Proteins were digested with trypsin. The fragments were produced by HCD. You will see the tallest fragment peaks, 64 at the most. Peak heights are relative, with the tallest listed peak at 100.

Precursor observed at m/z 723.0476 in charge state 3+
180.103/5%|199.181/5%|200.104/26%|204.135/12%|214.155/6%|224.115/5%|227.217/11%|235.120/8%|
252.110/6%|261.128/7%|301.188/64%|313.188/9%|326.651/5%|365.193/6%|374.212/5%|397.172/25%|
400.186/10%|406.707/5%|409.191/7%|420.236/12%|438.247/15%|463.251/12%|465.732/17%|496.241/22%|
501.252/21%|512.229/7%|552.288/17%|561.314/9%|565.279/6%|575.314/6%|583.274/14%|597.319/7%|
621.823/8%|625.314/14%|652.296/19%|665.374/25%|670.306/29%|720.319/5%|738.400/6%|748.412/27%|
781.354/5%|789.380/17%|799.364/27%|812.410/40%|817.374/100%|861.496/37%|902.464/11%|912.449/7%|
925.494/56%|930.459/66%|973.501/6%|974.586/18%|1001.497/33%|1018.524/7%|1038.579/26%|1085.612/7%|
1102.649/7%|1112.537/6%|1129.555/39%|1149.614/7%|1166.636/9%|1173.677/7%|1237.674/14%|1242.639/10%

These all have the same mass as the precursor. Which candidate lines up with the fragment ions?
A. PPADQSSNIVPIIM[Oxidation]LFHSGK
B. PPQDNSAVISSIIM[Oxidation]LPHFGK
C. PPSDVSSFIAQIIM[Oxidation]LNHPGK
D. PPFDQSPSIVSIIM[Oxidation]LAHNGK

C.

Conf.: 99%
Fragment matches: 204.135 (y2) | 301.188 (y3) | 438.247 (y4) | 552.288 (y5) | 665.374 (y6) | 812.410 (y7) | 406.707 (y7^2) | 925.494 (y8) | 463.251 (y8^2) | 1038.579 (y9) | 1166.636 (y10) | 1237.674 (y11) | 397.172 (b4) | 496.241 (b5) | 583.274 (b6) | 670.306 (b7) | 817.374 (b8) | 930.459 (b9) | 1001.497 (b10) | 1129.555 (b11) | 1242.639 (b12) | 420.236 (y4-18) | 748.412 (y7-64) | 861.496 (y8-64) | 974.586 (y9-64) | 1149.614 (y10-17) | 575.314 (y10-17^2) | 1173.677 (y11-64) | 652.296 (b7-18) | 799.364 (b8-18) | 912.449 (b9-18) | 1112.537 (b11-17) | 973.501 (b18-18^2) | 789.380 (a8) | 902.464 (a9) | 200.104 (internal AQ) | 224.115 (internal NH-28) | 235.120 (internal HP) | 252.110 (internal NH) | 261.128 (internal IM[Oxidation]) | 313.188 (internal IAQ) | 365.193 (internal LNH) | 374.212 (internal IIM[Oxidation]) | 512.229 (internal M[Oxidation]LNH)